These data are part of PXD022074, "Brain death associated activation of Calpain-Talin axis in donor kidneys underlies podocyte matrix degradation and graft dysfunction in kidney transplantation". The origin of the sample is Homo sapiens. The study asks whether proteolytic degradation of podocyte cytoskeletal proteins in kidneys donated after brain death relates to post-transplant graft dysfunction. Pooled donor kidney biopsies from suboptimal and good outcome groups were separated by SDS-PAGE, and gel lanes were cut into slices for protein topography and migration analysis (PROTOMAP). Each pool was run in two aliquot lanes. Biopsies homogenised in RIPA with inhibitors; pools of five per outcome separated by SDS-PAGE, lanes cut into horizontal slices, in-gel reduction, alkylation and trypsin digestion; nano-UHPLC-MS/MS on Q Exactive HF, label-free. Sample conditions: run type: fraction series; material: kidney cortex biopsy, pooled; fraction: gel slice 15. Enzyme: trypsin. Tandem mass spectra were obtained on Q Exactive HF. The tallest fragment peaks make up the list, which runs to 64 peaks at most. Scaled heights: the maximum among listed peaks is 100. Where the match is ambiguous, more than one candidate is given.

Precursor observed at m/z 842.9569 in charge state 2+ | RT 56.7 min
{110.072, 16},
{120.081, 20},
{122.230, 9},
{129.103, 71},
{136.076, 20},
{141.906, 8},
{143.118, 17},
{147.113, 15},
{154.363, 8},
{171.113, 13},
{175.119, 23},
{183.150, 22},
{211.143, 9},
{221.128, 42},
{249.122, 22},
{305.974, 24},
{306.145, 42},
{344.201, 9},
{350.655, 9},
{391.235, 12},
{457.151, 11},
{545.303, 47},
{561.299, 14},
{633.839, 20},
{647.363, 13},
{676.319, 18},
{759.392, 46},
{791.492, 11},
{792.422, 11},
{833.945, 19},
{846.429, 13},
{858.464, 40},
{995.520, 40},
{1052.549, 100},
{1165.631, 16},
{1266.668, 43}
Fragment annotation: 175.119 y(1), 545.303 y(4), 759.392 y(6), 858.464 y(7), 995.520 y(8), 1052.549 y(9), 1165.631 y(10), 1266.668 y(11), 633.839 y(11)^2, 792.422 y(14)^2, 249.122 b(2), 306.145 b(3), 221.128 a(2), 833.945 parent-H2O^2, 143.118 internal GL-CO, 171.113 internal GL, 110.072 Imm-H, 120.081 Imm-F
Top hit: TFGLTLGHVVDEIQR (99%)
PTMs: none | Molecular formula: C75H121N21O23 | Calculated mass: 1683.8944 Da | Precursor mass error: +2.9 ppm | Share of listed intensity explained: 66% | Cleavages seen: 11 of 14 | Organism: Homo sapiens | Neutral mass: 1683.899 Da | Order not fixed by the main ion series: V10-D11, E12-Q14